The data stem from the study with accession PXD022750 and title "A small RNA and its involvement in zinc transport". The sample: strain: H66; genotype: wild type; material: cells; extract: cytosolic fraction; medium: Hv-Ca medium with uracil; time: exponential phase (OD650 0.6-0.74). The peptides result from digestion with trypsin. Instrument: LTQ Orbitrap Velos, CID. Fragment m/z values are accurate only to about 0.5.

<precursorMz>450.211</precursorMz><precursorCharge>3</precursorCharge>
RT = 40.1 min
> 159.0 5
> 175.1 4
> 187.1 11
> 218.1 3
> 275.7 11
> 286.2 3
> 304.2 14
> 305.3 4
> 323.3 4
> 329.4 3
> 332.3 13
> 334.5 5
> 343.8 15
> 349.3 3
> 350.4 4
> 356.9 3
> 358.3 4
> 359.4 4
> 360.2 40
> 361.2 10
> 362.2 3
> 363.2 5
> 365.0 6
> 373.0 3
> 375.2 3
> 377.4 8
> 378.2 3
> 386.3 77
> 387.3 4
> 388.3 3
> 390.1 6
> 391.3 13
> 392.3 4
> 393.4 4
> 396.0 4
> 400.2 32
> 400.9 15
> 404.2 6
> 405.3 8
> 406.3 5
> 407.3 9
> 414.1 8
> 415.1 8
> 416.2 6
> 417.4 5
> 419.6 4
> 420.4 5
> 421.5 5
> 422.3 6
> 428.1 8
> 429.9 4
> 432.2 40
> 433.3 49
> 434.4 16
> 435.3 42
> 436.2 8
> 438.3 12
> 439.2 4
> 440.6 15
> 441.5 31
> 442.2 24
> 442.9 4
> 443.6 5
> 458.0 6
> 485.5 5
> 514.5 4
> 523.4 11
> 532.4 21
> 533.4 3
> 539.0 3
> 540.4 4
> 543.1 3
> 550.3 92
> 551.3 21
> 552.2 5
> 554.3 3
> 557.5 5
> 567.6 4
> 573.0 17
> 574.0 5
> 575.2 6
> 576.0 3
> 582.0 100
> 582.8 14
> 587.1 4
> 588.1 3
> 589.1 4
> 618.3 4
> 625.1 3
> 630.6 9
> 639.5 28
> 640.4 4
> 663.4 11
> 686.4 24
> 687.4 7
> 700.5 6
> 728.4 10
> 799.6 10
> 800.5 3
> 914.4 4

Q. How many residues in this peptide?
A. Its length is 11 residues.

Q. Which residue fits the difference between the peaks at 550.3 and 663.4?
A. The spacing of 113.1 matches leucine or isoleucine (L/I), whose residue mass is 113.1.

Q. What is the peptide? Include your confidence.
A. ADVRDELDMER - 99%

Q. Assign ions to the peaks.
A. y9²⁺ (582.0), y4 (550.3), y3 (435.3), b7²⁺ (400.2), y10²⁺ (639.5), b6 (686.4), b4 (442.2), y8²⁺ (532.4), y4+i (551.3), y9-H2O²⁺ (573.0), b6²⁺ (343.8), y2 (304.2), b7-H2O²⁺ (391.3), y5²⁺ (332.3), y5 (663.4), y4²⁺ (275.7), b2 (187.1), b9²⁺ or y8-H2O²⁺ (523.4), y3+i (436.2), b6+i (687.4), b8 (914.4), y1 (175.1)

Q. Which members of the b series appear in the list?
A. b2, b4, b6, b7 and b8.

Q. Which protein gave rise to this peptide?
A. SDR family oxidoreductase (JK351_03795, A0A8T5CIZ1), residues 59 to 69; it is shared, with other genes numbering 2.

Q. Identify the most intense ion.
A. Assignment for m/z 582.0: y9²⁺, i.e. the last 9 residues (VRDELDMER), charge 2+.